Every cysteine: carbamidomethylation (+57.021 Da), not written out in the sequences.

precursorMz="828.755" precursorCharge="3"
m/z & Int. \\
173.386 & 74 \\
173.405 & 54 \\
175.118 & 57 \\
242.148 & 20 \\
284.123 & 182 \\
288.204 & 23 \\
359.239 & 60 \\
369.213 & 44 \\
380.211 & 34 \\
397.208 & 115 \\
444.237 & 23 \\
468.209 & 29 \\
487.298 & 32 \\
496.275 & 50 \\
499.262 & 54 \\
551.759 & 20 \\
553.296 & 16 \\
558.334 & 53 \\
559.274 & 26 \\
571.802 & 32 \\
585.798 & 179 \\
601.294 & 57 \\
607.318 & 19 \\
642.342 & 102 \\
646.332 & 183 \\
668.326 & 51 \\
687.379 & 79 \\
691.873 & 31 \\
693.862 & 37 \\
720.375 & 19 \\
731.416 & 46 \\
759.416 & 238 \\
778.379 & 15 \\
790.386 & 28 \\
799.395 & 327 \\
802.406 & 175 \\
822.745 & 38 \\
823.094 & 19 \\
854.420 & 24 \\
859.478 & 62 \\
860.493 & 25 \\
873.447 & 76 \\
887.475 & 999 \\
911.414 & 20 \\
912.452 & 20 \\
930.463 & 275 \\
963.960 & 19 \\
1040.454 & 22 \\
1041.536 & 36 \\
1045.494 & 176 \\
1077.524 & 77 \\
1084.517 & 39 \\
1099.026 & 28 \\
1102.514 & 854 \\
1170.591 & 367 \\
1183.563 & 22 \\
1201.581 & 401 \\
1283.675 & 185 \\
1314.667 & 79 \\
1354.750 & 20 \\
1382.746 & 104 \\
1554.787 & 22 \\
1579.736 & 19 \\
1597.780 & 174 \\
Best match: RDGVAFIQPGEIVGDGADEAQAIR (99%)
Modifications: none | Chemical formula: C106H170N32O37 | Calculated monoisotopic mass: 2483.2405 Da | Explained intensity: 90% | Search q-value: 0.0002 | From protein: SEC-C motif protein (FEAC_18260, A0A0D8FU32) | Protein's organism: Ferrimicrobium acidiphilum | Order not fixed by the main ion series: R1-A5, P9-E11
Peaks accounted for: y1 at 175.12, y2 at 288.20, y3 at 359.24, y4 at 487.30, y5 at 558.33, y6 at 687.38, y7 at 802.41, y8 at 873.45, y9 at 930.46, y10 at 1045.49, y11 at 1102.51, y11 2+ at 551.76, y12 at 1201.58, y12 2+ at 601.29, y13 at 1314.67, y16 at 1597.78, y16 2+ at 799.40, b5 at 499.26, b6 at 646.33, b7 at 759.42, b7 2+ at 380.21, b8 at 887.48, b8 2+ at 444.24, b11 at 1170.59, b11 2+ at 585.80, b12 at 1283.68, b12 2+ at 642.34, b13 at 1382.75, b13 2+ at 691.87, b15 at 1554.79, b19 2+ at 963.96, b22 2+ at 1099.03, y9-H2O at 912.45, y12-H2O at 1183.56, y16-H2O 2+ at 790.39, y17-H2O 2+ at 854.42, a7 at 731.42, a8 at 859.48, a13 at 1354.75, precursor-H2O 3+ at 822.75, int. IQ at 242.15, int. PGE at 284.12, int. PGEI at 397.21, int. PGEIV at 496.28, int. PGEIVG at 553.30

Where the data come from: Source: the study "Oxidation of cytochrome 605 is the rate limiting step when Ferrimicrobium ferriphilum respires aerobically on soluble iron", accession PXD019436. Sample source (organism): Ferrimicrobium acidiphilum DSM 19497. Sample conditions: run type: fraction series; strain: DSM 19497; material: cells; fraction: basic reverse phase fraction 07. Protease for the digest: trypsin. Setup: Orbitrap Fusion, HCD.